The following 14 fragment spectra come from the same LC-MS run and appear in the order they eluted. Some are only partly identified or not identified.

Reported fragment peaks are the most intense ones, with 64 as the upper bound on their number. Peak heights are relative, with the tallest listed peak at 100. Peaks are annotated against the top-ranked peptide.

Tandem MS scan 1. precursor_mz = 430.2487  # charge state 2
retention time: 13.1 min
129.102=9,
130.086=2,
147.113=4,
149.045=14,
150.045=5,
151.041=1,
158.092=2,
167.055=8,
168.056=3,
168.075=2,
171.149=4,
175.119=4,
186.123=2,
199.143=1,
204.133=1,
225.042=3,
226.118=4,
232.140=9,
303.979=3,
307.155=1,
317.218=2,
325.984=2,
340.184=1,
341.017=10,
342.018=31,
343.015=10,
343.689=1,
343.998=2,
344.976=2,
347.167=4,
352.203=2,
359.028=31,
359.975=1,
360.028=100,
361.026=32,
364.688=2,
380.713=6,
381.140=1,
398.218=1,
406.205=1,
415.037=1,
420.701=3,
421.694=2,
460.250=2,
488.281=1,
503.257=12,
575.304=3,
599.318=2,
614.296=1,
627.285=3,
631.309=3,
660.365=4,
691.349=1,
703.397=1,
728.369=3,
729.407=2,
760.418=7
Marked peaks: a2+ at 129.102 | y1-NH3+ at 130.086 | y1+ at 147.113 | y2-H2O+ at 186.123 | y2+ at 204.133 | y3+ at 317.218 | y6-NH3++ at 343.689 | y6++ at 352.203 | y7++ at 380.713 | y5+ at 575.304 | y6+ at 703.397 | y7+ at 760.418
Rank 1: VGKEELGK (prob. 0.90)
PTMs: none
Calculated monoisotopic mass: 858.4811 Da
Matched intensity: 11%
Backbone bonds with an ion: 6 of 7
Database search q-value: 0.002
From protein: Hypoxia up-regulated protein 1 (HYOU1, Q9Y4L1)
Organism: Homo sapiens
Cleavage: one end was not made by the enzyme

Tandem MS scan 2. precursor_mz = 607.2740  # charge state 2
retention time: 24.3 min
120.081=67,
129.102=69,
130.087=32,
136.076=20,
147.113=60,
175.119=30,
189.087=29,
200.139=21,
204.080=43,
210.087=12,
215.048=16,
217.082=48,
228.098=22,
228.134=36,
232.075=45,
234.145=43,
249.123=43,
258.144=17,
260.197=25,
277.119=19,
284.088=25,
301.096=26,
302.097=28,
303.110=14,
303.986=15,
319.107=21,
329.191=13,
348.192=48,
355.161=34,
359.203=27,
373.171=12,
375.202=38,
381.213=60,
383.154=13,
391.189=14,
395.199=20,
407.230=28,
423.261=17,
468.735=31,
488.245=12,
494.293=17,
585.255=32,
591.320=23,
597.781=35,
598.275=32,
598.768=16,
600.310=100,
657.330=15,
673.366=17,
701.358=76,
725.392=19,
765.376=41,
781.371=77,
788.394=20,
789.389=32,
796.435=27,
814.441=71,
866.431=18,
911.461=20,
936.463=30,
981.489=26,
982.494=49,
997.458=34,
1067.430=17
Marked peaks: y1-H2O+ at 129.102 | y1-NH3+ at 130.087 | y1+ at 147.113 | a2+ at 189.087 | b2+ at 217.082 | y2-NH3+ at 258.144 | y6+ at 765.376 | y7+ at 866.431 | y8+ at 997.458 | b9+ at 1067.430
Rank 1: SEMTPEELQK + a sodium ion in place of a proton (+21.982 Da) (site open) (prob. 0.40)

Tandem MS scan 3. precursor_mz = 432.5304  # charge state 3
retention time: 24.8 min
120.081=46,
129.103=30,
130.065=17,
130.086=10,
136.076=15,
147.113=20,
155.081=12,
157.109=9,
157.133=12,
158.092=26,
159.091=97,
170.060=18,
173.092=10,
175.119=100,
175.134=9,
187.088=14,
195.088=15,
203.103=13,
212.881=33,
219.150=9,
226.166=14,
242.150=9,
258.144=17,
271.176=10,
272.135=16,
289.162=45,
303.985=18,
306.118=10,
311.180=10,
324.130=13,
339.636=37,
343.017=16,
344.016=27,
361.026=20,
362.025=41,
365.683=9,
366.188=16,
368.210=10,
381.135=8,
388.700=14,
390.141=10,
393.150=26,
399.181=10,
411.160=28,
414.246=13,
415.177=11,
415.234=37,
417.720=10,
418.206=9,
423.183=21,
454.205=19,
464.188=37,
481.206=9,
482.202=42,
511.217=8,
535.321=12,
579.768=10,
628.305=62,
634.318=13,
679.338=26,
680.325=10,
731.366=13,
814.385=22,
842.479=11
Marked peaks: y1-H2O+ at 157.109 | y1-NH3+ at 158.092 | imm(W) at 159.091 | y1+ at 175.119 | b2+ at 195.088 | y2-NH3+ at 272.135 | y2+ at 289.162 | b3-H2O+ at 306.118 | b3+ at 324.130 | b4-H2O+ at 393.150 | y6-NH3++ at 399.181 | b4+ at 411.160 | y3+ at 418.206 | a5+ at 454.205 | b5-H2O+ at 464.188 | b5+ at 482.202 | y10++ at 579.768 | y5+ at 628.305 | y6+ at 814.385
Rank 1: HGESAWN(-nh3)LENR (prob. 0.75)

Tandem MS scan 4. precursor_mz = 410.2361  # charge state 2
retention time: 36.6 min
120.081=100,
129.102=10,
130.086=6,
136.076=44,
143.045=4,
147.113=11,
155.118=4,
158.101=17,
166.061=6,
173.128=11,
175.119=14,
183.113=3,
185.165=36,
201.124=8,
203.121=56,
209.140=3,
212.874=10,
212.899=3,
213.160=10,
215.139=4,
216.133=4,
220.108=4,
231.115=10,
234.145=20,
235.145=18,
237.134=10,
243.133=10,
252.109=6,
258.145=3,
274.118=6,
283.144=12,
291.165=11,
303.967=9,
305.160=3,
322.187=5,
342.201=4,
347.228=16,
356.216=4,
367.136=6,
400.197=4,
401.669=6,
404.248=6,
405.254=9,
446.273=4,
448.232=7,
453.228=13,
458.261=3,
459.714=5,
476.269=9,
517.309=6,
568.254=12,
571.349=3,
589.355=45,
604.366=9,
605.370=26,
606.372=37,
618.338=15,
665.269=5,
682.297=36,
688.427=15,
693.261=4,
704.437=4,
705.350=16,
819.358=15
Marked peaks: y1-H2O+ at 129.102 | y1-NH3+ at 130.086 | y1+ at 147.113 | a2+ at 203.121 | y2-H2O+ at 216.133 | b2+ at 231.115 | y2+ at 234.145 | internal VLQ(deam) at 342.201 | y3+ at 347.228 | internal LQ(deam)L at 356.216 | y4-H2O+ at 458.261 | y4+ at 476.269 | y5-H2O+ at 571.349 | y5+ at 589.355 | y6+ at 688.427
Rank 1: MVLQ(deam)LSK (prob. 0.90); alternatively MLVELSK (prob. 0.10)
Different peptides fit this precursor.
PTMs: deamidation on Q4
Calculated monoisotopic mass: 818.4572 Da
Matched intensity: 26%
Backbone bonds with an ion: 6 of 6
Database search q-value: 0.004
From protein: CCR4-NOT transcription complex subunit 9 (CNOT9, Q92600)
Organism: Homo sapiens

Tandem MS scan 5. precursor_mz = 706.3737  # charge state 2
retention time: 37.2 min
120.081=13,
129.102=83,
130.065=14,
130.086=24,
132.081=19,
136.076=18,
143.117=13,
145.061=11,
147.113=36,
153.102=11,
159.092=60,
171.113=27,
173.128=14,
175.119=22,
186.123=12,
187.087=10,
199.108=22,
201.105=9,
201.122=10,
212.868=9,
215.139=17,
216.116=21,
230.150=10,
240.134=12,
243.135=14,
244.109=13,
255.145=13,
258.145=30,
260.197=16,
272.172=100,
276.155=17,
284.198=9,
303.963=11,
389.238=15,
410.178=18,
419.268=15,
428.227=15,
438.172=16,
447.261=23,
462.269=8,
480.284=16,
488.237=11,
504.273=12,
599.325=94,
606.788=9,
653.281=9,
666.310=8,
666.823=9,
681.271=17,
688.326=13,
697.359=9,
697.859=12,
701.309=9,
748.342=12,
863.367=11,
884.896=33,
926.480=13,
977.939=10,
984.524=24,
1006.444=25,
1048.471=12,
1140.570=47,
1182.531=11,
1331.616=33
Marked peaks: -
Rank 1: not identified

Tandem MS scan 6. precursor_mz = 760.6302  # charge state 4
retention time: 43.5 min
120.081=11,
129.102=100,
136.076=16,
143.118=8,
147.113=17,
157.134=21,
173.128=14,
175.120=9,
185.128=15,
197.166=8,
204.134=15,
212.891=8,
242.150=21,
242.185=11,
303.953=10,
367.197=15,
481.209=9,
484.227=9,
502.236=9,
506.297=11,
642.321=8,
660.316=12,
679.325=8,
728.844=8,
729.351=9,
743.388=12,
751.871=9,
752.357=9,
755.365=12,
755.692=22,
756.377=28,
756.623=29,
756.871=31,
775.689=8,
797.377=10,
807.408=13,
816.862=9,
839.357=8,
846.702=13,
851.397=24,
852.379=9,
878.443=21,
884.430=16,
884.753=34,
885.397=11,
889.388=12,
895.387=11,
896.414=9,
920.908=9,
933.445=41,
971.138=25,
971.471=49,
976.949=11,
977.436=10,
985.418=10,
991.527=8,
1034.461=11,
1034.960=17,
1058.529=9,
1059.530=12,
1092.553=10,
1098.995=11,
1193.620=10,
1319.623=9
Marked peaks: imm(F) at 120.081 | y1-H2O+ at 129.102 | imm(Y) at 136.076 | y1+ at 147.113 | y6-H2O+ at 660.316 | b11++ at 679.325 | y8+ at 878.443 | y9+ at 991.527 | y10+ at 1092.553 | y11+ at 1193.620
Rank 1: HLYDPKMQTDKPFDQTTISLQMGTNK selected as M+2 (prob. 0.60)

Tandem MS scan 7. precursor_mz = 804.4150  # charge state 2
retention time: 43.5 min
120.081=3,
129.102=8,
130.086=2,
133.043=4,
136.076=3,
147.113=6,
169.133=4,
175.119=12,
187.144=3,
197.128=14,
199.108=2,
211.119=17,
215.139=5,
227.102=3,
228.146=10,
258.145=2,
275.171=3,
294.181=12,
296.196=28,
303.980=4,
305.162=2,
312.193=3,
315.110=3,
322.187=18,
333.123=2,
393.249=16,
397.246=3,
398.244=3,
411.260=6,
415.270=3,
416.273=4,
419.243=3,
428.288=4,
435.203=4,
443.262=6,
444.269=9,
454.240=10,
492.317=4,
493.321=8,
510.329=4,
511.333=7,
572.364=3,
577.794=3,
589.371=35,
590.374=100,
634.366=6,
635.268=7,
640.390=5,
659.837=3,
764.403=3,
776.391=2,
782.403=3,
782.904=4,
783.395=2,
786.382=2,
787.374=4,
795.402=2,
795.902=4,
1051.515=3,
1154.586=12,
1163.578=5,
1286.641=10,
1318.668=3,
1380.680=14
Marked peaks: imm(F) at 120.081 | imm(Y) at 136.076 | y1+ at 175.119 | b2-NH3+ at 211.119 | b2+ at 228.146 | y2-NH3+ at 305.162 | y2+ at 322.187 | b4+ at 454.240 | y10++ at 577.794 | prec-H2O++ at 795.402 | prec-NH3++ at 795.902 | y10+ at 1154.586 | b12+ at 1286.641 | y12+ at 1380.680
Rank 1: ARPEPATGYTLEFR (prob. 0.70)

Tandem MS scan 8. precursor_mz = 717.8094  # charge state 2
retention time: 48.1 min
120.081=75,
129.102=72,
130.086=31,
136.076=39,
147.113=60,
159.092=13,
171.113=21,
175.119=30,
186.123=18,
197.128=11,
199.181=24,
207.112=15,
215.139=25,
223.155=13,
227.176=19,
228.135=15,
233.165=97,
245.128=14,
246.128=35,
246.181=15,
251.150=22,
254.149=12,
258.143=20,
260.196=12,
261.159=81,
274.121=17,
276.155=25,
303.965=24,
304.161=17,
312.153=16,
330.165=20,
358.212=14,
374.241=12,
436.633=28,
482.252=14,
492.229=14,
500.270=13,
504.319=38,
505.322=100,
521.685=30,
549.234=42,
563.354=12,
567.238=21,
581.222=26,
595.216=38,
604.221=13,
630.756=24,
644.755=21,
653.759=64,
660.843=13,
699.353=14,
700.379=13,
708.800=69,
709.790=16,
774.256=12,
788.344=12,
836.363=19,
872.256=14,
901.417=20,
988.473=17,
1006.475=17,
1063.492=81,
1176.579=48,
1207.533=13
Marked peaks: imm(F) at 120.081 | y1-H2O+ at 129.102 | y1-NH3+ at 130.086 | y1+ at 147.113 | a2+ at 246.128 | y2+ at 246.181 | b2+ at 274.121 | y5+ at 563.354 | prec-H2O++ at 708.800 | b8+ at 872.256
Rank 1: C(cam)LMEGAGDVAFVK with a calcium ion in place of two protons (+37.947 Da) (unlocalised) (prob. 0.40)

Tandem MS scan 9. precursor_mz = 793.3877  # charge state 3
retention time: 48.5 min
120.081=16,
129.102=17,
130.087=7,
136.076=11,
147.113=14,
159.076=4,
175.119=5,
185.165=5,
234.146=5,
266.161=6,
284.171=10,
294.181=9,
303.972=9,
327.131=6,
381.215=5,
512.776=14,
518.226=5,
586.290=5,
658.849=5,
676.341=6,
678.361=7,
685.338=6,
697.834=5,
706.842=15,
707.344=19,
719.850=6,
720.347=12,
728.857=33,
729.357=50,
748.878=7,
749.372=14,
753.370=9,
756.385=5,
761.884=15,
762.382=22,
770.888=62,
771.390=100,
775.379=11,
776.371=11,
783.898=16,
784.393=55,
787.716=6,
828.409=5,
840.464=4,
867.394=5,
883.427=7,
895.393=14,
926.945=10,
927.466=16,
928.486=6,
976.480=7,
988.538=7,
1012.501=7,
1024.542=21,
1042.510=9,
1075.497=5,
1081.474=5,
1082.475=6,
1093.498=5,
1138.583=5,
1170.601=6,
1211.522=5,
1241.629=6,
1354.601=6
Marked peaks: -
Rank 1: no reliable match

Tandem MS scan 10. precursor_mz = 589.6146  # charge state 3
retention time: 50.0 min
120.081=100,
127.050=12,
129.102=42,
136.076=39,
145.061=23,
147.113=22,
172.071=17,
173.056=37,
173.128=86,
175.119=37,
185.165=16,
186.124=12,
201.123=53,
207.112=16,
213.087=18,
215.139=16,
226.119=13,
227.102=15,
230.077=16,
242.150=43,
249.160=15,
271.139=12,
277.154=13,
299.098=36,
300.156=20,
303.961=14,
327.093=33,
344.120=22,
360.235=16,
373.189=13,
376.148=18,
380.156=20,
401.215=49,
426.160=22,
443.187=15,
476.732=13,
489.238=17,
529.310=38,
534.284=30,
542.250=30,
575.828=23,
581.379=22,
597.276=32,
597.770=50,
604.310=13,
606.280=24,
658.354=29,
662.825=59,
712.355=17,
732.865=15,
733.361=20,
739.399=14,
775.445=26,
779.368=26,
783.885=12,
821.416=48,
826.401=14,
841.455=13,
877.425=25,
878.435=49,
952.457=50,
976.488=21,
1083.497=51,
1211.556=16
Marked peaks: imm(Y) at 136.076 | a2+ at 145.061 | internal GN at 172.071 | b2+ at 173.056 | y1+ at 175.119 | internal PE at 227.102 | b3+ at 230.077 | internal LQ at 242.150 | internal GNV at 271.139 | b4-NH3+ at 327.093 | b4+ at 344.120 | internal LQM at 373.189 | y3+ at 401.215 | b5-NH3+ at 426.160 | b5+ at 443.187 | y7++ at 476.732 | y4+ at 529.310 | y8++ at 542.250 | y9-H2O++ at 597.276 | y9-NH3++ at 597.770 | y9++ at 606.280 | y5+ at 658.354 | y10++ at 662.825 | y11++ at 712.355 | y6+ at 821.416 | y14++ at 826.401 | y7+ at 952.457 | y8+ at 1083.497 | y9+ at 1211.556
Rank 1: N(deam)GGNVLQMMYEKPER (prob. 0.99)
PTMs: deamidation on N1
Calculated monoisotopic mass: 1765.8127 Da
Matched intensity: 49%
Backbone bonds with an ion: 13 of 14
From protein: Deoxycytidine kinase (DCK, P27707)
Organism: Homo sapiens

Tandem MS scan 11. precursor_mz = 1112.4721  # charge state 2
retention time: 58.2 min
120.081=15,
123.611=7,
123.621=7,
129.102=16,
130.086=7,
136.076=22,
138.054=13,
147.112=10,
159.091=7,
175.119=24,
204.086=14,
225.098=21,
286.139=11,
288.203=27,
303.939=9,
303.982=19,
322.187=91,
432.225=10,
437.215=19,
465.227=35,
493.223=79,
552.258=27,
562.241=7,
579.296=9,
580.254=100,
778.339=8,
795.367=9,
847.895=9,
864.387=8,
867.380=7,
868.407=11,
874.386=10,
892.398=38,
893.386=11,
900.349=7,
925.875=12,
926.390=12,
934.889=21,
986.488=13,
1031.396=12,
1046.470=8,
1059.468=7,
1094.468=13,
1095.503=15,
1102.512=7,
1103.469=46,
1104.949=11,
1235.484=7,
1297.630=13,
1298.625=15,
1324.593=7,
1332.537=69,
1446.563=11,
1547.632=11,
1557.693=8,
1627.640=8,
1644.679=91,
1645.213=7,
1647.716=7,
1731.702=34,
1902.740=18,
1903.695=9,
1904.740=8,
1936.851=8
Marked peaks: imm(F) at 120.081 | y1+ at 175.119 | internal HS at 225.098 | internal SPT at 286.139 | y2+ at 322.187 | y3+ at 437.215 | a4+ at 465.227 | b4+ at 493.223 | a5+ at 552.258 | b5-H2O+ at 562.241 | b5+ at 580.254 | b8-H2O+ at 874.386 | b8+ at 892.398 | y7+ at 900.349 | y16-H2O++ at 925.875 | y16++ at 934.889 | y8+ at 1031.396 | b10+ at 1046.470 | prec-H2O++ at 1103.469 | y10+ at 1235.484 | b12+ at 1324.593 | y11+ at 1332.537 | y12+ at 1446.563 | y13+ at 1547.632 | y14-NH3+ at 1627.640 | y14+ at 1644.679 | y15+ at 1731.702 | b17+ at 1902.740
Rank 1: C(pyrocam)IVHSPTNPGFMTC(cam)SDDFR (prob. 0.70)

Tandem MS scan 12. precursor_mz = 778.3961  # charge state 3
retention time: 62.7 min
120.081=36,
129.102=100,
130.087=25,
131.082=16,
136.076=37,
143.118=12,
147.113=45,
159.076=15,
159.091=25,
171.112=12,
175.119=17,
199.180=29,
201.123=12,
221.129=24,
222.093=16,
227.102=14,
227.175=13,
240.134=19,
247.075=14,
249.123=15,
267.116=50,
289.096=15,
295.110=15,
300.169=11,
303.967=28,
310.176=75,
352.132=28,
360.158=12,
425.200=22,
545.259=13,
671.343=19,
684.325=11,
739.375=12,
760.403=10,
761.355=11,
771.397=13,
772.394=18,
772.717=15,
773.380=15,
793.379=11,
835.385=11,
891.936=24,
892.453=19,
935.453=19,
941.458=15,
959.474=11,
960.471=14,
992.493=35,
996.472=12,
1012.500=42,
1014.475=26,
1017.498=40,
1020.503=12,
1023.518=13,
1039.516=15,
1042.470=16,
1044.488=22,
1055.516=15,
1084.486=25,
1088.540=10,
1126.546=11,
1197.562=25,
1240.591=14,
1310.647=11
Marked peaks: imm(F) at 120.081 | y1-H2O+ at 129.102 | y1-NH3+ at 130.087 | a2+ at 131.082 | imm(Y) at 136.076 | y1+ at 147.113 | b2+ at 159.076 | imm(W) at 159.091 | y2+ at 310.176 | y3+ at 425.200 | b11++ at 671.343 | prec-H2O+++ at 772.394 | prec-NH3+++ at 772.717 | y15++ at 959.474 | y8+ at 992.493 | b17++ at 1012.500 | y16++ at 1023.518
Rank 1: SAEKEISLWFKPEELVDYK + a sodium ion in place of a proton (+21.982 Da) (site open) (prob. 0.40)

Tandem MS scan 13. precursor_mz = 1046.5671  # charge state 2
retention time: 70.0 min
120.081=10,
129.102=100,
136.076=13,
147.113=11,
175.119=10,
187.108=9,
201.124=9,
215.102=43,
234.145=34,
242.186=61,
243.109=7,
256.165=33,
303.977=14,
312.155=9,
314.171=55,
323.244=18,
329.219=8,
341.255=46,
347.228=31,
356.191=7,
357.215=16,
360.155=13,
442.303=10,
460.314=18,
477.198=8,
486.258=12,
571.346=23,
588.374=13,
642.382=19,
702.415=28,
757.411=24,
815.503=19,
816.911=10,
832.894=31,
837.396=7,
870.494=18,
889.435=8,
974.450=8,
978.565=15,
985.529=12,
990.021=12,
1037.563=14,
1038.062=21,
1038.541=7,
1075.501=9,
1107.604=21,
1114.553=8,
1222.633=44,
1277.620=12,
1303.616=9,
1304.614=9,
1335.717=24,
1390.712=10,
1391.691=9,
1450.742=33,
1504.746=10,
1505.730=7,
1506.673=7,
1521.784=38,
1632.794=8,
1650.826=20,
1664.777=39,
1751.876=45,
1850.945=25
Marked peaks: imm(F) at 120.081 | y1-H2O+ at 129.102 | y1+ at 147.113 | y2+ at 234.145 | b2+ at 242.186 | y3-H2O+ at 329.219 | y3+ at 347.228 | prec-H2O++ at 1037.563 | prec-H2O++ isotope at 1038.062 | y18+ at 1850.945
Rank 1: KLN(-nh3)FSISPPTFVSGVGMLSK (prob. 0.30); alternatively VRVYEFRC(cam)SNAIHLLSK (prob. 0.25)
Different peptides fit this precursor.

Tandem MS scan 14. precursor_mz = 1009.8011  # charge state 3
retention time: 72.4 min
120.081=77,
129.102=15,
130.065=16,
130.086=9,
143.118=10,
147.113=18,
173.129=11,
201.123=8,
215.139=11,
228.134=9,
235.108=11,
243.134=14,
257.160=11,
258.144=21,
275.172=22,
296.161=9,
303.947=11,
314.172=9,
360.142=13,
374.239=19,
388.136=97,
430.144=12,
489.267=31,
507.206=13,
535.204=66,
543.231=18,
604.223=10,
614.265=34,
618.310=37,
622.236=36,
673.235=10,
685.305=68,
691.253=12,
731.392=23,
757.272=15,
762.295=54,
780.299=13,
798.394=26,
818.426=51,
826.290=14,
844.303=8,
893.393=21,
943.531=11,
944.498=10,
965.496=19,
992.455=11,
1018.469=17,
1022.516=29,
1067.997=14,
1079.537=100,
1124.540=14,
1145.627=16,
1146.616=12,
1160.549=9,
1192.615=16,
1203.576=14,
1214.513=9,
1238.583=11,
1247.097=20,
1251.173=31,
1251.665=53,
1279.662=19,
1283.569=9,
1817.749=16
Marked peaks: imm(F) at 120.081 | y1-H2O+ at 129.102 | y1-NH3+ at 130.086 | y1+ at 147.113 | internal SL-CO at 173.129 | internal SL at 201.123 | internal IE-CO at 215.139 | internal VQ at 228.134 | internal FS at 235.108 | internal IE at 243.134 | y2-H2O+ at 257.160 | y2-NH3+ at 258.144 | y2+ at 275.172 | a3+ at 360.142 | y3+ at 374.239 | b3+ at 388.136 | y4+ at 489.267 | a4+ at 507.206 | b4+ at 535.204 | b5-H2O+ at 604.223 | y5+ at 618.310 | b5+ at 622.236 | b6-H2O+ at 691.253 | y6+ at 731.392 | b7-H2O+ at 762.295 | b7+ at 780.299 | y7+ at 818.426 | b8+ at 893.393 | y8+ at 965.496 | b9+ at 992.455 | y19++ at 1018.469 | y9+ at 1022.516 | y20++ at 1067.997 | y10+ at 1079.537 | y21++ at 1124.540 | y11+ at 1192.615 | y23++ at 1203.576 | y24-NH3++ at 1238.583 | y24++ at 1247.097 | y12+ at 1279.662 | b17-H2O+ at 1817.749
Rank 1: C(pyrocam)MLFSSALVSSHSDNESLGGFSIEDVQK (prob. 0.70)

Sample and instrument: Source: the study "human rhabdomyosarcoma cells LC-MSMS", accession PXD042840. The sample was taken from Homo sapiens. Experimental condition: run type: blank. The digestion used trypsin. Instrument and fragmentation method: Q Exactive HF, HCD.